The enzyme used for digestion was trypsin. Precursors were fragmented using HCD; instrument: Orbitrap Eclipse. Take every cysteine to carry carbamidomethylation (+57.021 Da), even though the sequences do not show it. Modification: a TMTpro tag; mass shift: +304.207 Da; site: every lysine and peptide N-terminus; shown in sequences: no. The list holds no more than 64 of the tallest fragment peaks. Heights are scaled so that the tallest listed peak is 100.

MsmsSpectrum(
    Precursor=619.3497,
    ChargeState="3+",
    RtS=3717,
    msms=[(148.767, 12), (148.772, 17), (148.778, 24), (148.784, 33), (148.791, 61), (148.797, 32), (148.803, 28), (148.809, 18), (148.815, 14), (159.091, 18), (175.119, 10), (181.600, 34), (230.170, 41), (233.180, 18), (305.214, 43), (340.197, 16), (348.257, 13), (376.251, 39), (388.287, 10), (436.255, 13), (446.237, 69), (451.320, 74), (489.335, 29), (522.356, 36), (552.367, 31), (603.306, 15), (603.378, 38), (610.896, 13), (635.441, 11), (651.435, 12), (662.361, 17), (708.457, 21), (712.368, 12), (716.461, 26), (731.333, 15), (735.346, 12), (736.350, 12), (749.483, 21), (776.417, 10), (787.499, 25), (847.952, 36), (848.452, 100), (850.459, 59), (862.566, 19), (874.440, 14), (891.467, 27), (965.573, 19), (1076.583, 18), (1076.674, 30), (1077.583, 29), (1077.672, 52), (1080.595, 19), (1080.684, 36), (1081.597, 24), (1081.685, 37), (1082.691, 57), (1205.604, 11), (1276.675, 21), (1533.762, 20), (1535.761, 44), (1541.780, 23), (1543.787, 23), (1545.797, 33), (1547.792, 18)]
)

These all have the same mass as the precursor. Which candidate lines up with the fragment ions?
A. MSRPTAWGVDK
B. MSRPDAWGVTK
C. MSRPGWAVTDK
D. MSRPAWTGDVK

Answer: B
b and y ions matched to peaks: 4 for A, 12 for B, 4 for C and 4 for D.

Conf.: 0.99
Peak identities:
159.09 → W immonium
305.21 → whole tag
340.20 → b3++
436.26 → b1
446.24 → b5++
451.32 → y1
552.37 → y2
603.31 → b8++
651.44 → y3
662.36 → b3-NH3
708.46 → y4
874.44 → b5-NH3
891.47 → b5
965.57 → y6
1080.60 → y7
1081.60 → y7 isotope
1205.60 → b8